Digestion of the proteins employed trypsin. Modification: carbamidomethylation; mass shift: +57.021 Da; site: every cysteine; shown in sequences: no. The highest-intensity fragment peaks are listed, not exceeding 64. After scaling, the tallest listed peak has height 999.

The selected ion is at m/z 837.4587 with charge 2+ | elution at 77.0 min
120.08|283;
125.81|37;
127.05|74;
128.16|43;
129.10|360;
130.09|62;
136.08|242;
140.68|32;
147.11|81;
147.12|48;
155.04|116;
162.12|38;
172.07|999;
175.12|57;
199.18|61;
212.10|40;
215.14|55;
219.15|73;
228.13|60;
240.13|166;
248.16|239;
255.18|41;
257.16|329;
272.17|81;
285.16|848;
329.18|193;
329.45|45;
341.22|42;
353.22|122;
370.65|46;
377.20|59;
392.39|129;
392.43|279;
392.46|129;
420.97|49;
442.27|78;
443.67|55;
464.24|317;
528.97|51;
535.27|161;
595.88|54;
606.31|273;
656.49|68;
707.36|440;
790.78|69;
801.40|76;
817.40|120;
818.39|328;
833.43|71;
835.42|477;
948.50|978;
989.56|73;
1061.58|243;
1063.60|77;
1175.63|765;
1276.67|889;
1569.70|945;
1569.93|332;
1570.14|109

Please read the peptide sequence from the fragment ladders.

For precursor m/z 837.4587 and charge 2+: neutral mass 1672.903 Da.

y series (read from the C-terminus; start 19.018, water plus a proton):
y1 147.11: +128.09 = K
y2 248.16: +101.05 = T
y3 377.20: +129.04 = E
y4 464.24: +87.04 = S
y5 535.27: +71.03 = A
y6 606.31: +71.04 = A
y7 707.36: +101.05 = T
y8 835.42: +128.06 = Q
y9 948.50: +113.08 = L/I
y10 1061.58: +113.08 = L/I
y11 1175.63: +114.05 = N
y12 1276.67: +101.04 = T
Gap from the last y ion to MH+: 397.24 = a gap (residues unknown)

The b series goes from the N-terminus, and its starting value is a proton (1.007):
b2 172.07: +171.06 = a gap that may be G + N (this step gives no order)
b3 285.16: +113.09 = L/I

The complement of y 1276.67 lies 113.09 from b 285.16: L/I

These singly charged ions give only part of the sequence: {171.06}LLTNLLQTAASETK. L stands for leucine or isoleucine, which have the same mass.

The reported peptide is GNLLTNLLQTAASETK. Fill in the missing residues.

Gap 171.06 -> GN (171.064)
Its calculated mass is 1672.900 Da, and the precursor gives 1672.903.

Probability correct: 0.99
Matched peaks: y1 at 147.11, y2 at 248.16, y3 at 377.20, y4 at 464.24, y5 at 535.27, y6 at 606.31, y7 at 707.36, y8 at 835.42, y9 at 948.50, y10 at 1061.58, y11 at 1175.63, y12 at 1276.67, b2 at 172.07, b3 at 285.16, y1-H2O at 129.10, y1-NH3 at 130.09, y8-H2O at 817.40, y8-NH3 at 818.39, b2-NH3 at 155.04, a3 at 257.16, int LT at 215.14, int NL at 228.13, int LTN at 329.18, int NLL at 341.22, int NLLT at 442.27